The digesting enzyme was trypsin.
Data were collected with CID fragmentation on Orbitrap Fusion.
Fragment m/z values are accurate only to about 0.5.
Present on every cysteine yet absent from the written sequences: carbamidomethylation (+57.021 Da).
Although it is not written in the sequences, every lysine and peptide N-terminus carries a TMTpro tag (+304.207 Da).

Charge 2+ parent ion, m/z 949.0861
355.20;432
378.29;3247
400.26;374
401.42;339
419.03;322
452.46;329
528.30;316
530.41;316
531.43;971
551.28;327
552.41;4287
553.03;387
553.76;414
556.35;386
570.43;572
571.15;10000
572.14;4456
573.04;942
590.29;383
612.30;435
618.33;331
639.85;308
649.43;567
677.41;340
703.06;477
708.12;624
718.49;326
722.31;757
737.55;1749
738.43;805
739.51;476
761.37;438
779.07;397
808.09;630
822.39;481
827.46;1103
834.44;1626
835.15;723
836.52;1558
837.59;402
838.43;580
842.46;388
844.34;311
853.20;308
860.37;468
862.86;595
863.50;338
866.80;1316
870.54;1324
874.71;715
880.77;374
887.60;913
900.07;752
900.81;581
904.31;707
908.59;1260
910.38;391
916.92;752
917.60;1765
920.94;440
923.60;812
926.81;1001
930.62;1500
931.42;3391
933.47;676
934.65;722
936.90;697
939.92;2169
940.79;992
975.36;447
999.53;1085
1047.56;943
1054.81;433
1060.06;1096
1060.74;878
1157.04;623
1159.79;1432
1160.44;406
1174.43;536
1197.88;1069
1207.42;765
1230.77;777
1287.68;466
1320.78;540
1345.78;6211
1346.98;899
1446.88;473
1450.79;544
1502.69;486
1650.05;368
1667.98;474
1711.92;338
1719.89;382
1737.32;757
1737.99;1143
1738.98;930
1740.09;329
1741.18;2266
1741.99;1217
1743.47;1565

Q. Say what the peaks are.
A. 552.41 y2 +TK; 738.43 y4 +AD; 531.43 y7++ +SHV; 737.55 b1 +K; 836.52 b2 +V; 923.60 b3 +S; 1060.74 b4 +H; 1159.79 b5 +V; 1230.77 b6 +A; 1345.78 b7 +D; 1446.88 b8 +T; 649.43 y3-H2O; 939.92 precursor-H2O++; 739.51 y4 M+1

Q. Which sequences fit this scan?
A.
  KVSHVADTK - 0.99

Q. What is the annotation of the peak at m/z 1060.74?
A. The annotation at m/z 1060.74 is b4, which stands for the first 4 residues (KVSH), charge 1+.